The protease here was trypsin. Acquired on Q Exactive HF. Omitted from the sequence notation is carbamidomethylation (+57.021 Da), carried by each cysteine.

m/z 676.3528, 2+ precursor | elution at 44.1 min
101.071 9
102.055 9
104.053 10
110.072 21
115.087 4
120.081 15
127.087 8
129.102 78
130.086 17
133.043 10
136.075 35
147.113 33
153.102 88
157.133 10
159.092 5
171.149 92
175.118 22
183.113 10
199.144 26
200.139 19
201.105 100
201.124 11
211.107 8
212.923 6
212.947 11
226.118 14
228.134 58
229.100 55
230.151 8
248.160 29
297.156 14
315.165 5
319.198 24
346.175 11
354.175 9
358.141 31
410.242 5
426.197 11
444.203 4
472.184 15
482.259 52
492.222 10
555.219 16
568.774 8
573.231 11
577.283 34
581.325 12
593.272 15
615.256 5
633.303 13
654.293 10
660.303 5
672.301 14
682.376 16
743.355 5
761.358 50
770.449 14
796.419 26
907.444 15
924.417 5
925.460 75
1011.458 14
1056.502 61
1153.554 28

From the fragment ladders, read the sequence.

The precursor at m/z 676.3528, charge 2+, has a neutral mass of 1350.691 Da.

y series from the C-terminal end, starting value H2O + H+ (19.018):
y1 147.113: +128.095 = K
y2 248.160: +101.047 = T
y3 319.198: +71.038 = A
y4 482.259: +163.061 = Y
y5 581.325: +99.066 = V
y6 682.376: +101.051 = T
y7 796.419: +114.043 = N
y8 925.460: +129.041 = E
y9 1056.502: +131.042 = M
y10 1153.554: +97.052 = P
Gap between the last y ion and the whole peptide (MH+): 198.14 = perhaps V + V

Sequence with mass gaps: {198.14}PMENTVYATK.

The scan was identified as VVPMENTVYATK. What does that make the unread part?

Gap 198.14 -> VV (198.137)
The whole peptide comes to 1350.685 Da, against 1350.691 measured.

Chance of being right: 99%
Fragment matches: {"internal PM-CO": 201.105, "a2": 171.149, "y1-H2O": 129.102, "y8": 925.460, "y9": 1056.502, "internal PM": 229.100, "y4": 482.259, "immonium Y": 136.075, "y10²⁺": 577.283, "y1": 147.113, "internal PME": 358.141, "y2": 248.160, "y10": 1153.554, "y7": 796.419, "b2": 199.144, "y3": 319.198, "y1-NH3": 130.086, "y6": 682.376, "y8-H2O": 907.444, "internal PMEN": 472.184, "internal PMENTV": 672.301, "internal NTV-H2O": 297.156, "y5": 581.325, "internal PMENT": 573.231, "internal TV": 201.124, "immonium M": 104.053, "internal TV-H2O": 183.113, "immonium E": 102.055, "y2-H2O": 230.151, "internal NTV": 315.165}
Likely interfering peptide: LNISYPATGCQK, 2+, precursor 676.34. Ions: b2 228.134, y4 492.222, y5 593.272, y7 761.358, y8 924.417, y9 1011.458